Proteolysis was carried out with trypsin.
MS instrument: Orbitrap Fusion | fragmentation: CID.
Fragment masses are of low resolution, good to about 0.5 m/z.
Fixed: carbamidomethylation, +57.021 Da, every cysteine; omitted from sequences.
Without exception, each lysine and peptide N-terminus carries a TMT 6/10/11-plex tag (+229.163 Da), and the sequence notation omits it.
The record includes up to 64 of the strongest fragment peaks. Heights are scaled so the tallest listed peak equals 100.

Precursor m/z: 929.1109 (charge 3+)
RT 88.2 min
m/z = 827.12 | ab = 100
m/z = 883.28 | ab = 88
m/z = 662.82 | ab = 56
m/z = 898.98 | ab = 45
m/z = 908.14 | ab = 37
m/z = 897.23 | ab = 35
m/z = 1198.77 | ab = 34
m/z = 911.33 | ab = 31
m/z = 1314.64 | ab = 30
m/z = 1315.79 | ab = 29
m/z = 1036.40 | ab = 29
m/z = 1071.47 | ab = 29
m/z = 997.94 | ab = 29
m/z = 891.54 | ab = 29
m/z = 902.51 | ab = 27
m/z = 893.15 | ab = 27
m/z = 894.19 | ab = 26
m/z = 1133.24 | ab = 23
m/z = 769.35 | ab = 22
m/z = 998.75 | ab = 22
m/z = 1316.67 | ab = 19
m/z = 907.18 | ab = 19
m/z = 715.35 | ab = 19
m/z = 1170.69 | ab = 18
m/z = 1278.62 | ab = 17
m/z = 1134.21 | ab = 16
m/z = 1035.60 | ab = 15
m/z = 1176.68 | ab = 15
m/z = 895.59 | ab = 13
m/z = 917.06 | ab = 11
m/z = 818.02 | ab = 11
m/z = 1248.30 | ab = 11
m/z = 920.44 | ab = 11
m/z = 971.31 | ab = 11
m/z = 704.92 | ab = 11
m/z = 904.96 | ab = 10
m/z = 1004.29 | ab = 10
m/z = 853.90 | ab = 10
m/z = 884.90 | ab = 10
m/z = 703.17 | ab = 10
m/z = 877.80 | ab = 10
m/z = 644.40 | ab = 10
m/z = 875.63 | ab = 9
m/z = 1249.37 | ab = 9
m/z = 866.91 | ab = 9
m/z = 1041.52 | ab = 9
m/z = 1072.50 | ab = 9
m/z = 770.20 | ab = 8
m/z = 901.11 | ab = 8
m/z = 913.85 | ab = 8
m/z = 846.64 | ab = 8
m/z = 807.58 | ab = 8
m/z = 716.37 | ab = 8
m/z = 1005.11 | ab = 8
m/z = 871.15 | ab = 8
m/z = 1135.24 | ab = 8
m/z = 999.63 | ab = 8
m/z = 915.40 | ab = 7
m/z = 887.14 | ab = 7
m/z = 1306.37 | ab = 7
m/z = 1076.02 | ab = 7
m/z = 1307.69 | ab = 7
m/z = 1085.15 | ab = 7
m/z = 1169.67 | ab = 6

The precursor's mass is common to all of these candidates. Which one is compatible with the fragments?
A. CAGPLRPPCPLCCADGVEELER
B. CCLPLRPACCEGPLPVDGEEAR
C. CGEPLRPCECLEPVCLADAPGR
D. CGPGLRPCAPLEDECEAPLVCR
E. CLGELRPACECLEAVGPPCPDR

Candidate D.

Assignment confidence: 99%
Marked peaks: 644.40 = y5+ | 704.92 = b11++ | 715.35 = y6+ | 716.37 = y6+ 13C | 769.35 = b12++ | 827.12 = b13++ | 891.54 = b14++ | 1004.29 = y8+ | 1005.11 = y8+ 13C | 1036.40 = y17++ or b16++ | 1071.47 = b17++ | 1176.68 = b19++ | 1198.77 = y21++ | 1278.62 = b10-NH3+ | 1306.37 = b21++